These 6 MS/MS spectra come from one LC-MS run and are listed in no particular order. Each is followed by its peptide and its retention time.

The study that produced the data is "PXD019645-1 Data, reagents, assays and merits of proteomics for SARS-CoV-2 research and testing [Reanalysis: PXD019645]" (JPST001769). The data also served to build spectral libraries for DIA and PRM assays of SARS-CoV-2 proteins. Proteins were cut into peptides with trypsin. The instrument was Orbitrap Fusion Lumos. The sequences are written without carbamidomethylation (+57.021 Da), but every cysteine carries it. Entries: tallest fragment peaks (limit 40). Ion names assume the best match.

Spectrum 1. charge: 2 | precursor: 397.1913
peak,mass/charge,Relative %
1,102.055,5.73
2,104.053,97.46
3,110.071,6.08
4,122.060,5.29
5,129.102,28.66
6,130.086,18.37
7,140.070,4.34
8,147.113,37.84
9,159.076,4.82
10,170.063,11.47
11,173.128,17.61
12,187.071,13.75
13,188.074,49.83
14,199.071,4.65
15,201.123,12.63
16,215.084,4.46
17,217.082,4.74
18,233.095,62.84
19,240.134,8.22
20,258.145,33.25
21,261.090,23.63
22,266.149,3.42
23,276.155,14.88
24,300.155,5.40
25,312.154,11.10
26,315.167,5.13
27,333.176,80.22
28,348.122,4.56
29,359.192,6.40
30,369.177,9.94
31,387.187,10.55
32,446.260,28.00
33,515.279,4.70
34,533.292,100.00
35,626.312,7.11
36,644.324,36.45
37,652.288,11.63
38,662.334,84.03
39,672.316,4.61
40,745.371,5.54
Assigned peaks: 147.113 [y1 +K] | 276.155 [y2 +E] | 333.176 [y3 +G] | 446.260 [y4 +L] | 533.292 [y5 +S] | 662.334 [y6 +E] | 261.090 [b2 +ME] | 348.122 [b3 +S] | 129.102 [y1-18] | 130.086 [y1-17] | 258.145 [y2-18] | 315.167 [y3-18] | 515.279 [y5-18] | 644.324 [y6-18] | 233.095 [a2] | 159.076 [internal-GE-28] | 173.128 [internal-SL-28] | 187.071 [internal-GE] | 199.071 [internal-ES-18] | 201.123 [internal-SL] | 217.082 [internal-ES] | 300.155 [internal-LGE] | 387.187 [internal-ESLG] | 102.055 [Imm-E] | 104.053 [Imm-M]
Best match: MESLGEK - 0.99
Elution time: 3.8 minutes

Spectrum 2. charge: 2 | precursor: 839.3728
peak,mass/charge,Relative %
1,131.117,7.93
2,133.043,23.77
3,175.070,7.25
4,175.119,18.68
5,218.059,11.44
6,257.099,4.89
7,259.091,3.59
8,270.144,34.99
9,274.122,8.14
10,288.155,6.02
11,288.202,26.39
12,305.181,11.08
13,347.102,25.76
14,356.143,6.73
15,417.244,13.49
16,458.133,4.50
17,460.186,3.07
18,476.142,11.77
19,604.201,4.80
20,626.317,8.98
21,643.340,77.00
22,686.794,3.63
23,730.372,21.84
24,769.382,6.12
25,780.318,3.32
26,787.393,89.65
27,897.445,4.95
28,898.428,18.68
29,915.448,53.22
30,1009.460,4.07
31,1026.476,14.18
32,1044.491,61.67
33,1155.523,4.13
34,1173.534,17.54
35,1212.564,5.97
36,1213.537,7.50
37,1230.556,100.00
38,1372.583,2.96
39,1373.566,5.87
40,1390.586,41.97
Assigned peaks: 175.119 [y1 +R] | 288.202 [y2 +L] | 417.244 [y3 +E] | 643.340 [y5 +PE] | 730.372 [y6 +S] | 787.393 [y7 +G] | 915.448 [y8 +Q] | 1044.491 [y9 +E] | 1173.534 [y10 +E] | 1230.556 [y11 +G] | 1390.586 [y12 +C] | 175.070 [b2 +SS] | 288.155 [b3 +L] | 626.317 [y5-17] | 769.382 [y7-18] | 897.445 [y8-18] | 898.428 [y8-17] | 1026.476 [y9-18] | 1155.523 [y10-18] | 1213.537 [y11-17] | 1372.583 [y12-18] | 1373.566 [y12-17] | 686.794 [y12-18^2] | 270.144 [b3-18] | 218.059 [internal-CG] | 259.091 [internal-EE] | 274.122 [internal-LC] | 347.102 [internal-CGE] | 356.143 [internal-PEE] | 460.186 [internal-LCGE] | 476.142 [internal-CGEE] | 133.043 [Imm-C(cam)]
Best match: SSLCGEEQGSPEELR - 0.99
Elution time: 6.8 minutes

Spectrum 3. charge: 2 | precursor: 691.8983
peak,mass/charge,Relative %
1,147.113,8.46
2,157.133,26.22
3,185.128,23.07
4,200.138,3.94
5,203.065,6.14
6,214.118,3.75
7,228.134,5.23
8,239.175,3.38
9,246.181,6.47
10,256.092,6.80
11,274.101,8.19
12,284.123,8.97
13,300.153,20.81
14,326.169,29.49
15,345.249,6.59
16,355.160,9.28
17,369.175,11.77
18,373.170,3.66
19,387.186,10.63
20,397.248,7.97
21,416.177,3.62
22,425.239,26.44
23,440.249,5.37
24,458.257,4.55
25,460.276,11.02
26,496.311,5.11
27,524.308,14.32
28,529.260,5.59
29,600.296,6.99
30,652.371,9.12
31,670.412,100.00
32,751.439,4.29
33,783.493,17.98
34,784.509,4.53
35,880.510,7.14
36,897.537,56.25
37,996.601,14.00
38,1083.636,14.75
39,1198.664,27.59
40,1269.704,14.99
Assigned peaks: 147.113 [y1 +K] | 246.181 [y2 +V] | 345.249 [y3 +V] | 460.276 [y4 +D] | 670.412 [y6 +PL] | 783.493 [y7 +L] | 897.537 [y8 +N] | 996.601 [y9 +V] | 1083.636 [y10 +S] | 1198.664 [y11 +D] | 1269.704 [y12 +A] | 185.128 [b2 +IA] | 300.153 [b3 +D] | 387.186 [b4 +S] | 600.296 [b6 +VN] | 880.510 [y8-17] | 369.175 [b4-18] | 157.133 [a2] | 200.138 [internal-NL-28] | 203.065 [internal-DS] | 214.118 [internal-VN] | 228.134 [internal-NL] | 256.092 [internal-ADS-18] | 274.101 [internal-ADS] | 326.169 [internal-PLD] | 373.170 [internal-ADSV] | 416.177 [internal-DSVN] | 425.239 [internal-PLDV] | 524.308 [internal-PLDVV]
Best match: IADSVNLPLDVVK - 0.99
Elution time: 13.0 minutes

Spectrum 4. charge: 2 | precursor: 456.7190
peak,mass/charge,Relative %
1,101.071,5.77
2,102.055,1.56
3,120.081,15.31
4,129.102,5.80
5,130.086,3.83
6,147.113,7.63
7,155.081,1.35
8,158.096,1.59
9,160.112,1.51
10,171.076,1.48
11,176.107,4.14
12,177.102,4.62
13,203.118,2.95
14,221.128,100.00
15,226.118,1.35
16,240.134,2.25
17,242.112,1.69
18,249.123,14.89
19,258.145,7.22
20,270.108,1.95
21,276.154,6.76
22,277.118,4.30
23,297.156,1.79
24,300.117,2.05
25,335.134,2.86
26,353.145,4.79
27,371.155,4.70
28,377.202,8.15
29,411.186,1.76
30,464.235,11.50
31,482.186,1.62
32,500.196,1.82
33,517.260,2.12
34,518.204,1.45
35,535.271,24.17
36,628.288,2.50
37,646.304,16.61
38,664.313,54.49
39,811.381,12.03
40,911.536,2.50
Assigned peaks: 147.113 [y1 +K] | 276.154 [y2 +E] | 377.202 [y3 +T] | 464.235 [y4 +S] | 535.271 [y5 +A] | 664.313 [y6 +E] | 811.381 [y7 +F] | 249.123 [b2 +TF] | 129.102 [y1-18] | 130.086 [y1-17] | 258.145 [y2-18] | 517.260 [y5-18] | 646.304 [y6-18] | 221.128 [a2] | 277.118 [internal-FE] | 102.055 [Imm-E] | 120.081 [Imm-F]
Best match: TFEASTEK - 0.99
Elution time: 3.3 minutes

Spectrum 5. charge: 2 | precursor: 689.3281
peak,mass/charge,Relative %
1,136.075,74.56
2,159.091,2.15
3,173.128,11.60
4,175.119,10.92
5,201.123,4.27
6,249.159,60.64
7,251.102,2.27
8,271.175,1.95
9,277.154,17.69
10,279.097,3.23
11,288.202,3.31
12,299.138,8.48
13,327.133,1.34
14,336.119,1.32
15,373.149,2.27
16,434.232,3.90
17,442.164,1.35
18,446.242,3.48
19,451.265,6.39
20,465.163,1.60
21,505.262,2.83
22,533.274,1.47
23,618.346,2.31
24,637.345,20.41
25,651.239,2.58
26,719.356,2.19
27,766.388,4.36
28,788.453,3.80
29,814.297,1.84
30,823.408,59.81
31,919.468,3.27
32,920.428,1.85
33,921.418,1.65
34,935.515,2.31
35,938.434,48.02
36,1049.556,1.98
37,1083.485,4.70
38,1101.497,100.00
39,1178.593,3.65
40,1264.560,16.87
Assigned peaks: 175.119 [y1 +R] | 288.202 [y2 +I] | 451.265 [y3 +Y] | 637.345 [y4 +W] | 766.388 [y5 +E] | 823.408 [y6 +G] | 938.434 [y7 +D] | 1101.497 [y8 +Y] | 1264.560 [y9 +Y] | 277.154 [b2 +LY] | 271.175 [y2-17] | 920.428 [y7-18] | 1083.485 [y8-18] | 249.159 [a2] | 251.102 [internal-YD-28] | 279.097 [internal-YD] | 299.138 [internal-YY-28] | 327.133 [internal-YY] | 336.119 [internal-YDG] | 373.149 [internal-GEW] | 465.163 [internal-YDGE] | 136.075 [Imm-Y] | 159.091 [Imm-W]
Best match: LYYDGEWYIR - 0.99
Elution time: 12.2 minutes

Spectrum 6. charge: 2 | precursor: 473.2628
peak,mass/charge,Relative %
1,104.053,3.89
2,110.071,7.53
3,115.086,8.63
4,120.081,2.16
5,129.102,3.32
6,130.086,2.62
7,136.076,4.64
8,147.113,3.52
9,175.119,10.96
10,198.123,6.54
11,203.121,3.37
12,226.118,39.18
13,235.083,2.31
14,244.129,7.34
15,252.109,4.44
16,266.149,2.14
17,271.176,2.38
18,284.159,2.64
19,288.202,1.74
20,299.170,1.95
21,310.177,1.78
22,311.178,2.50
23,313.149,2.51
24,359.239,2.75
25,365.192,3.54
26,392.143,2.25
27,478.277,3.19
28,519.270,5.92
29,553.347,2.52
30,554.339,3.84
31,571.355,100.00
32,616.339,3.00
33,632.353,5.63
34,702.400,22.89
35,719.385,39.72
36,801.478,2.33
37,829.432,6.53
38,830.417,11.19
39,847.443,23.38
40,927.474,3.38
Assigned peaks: 175.119 [y1 +R] | 288.202 [y2 +I] | 571.355 [y5 +PSV] | 702.400 [y6 +M] | 244.129 [b3 +GSV] | 271.176 [y2-17] | 553.347 [y5-18] | 226.118 [b3-18] | 266.149 [internal-PSV-18] | 284.159 [internal-PSV] | 104.053 [Imm-M]
Best match: GSVMPSVIR - 0.99
Elution time: 8.5 minutes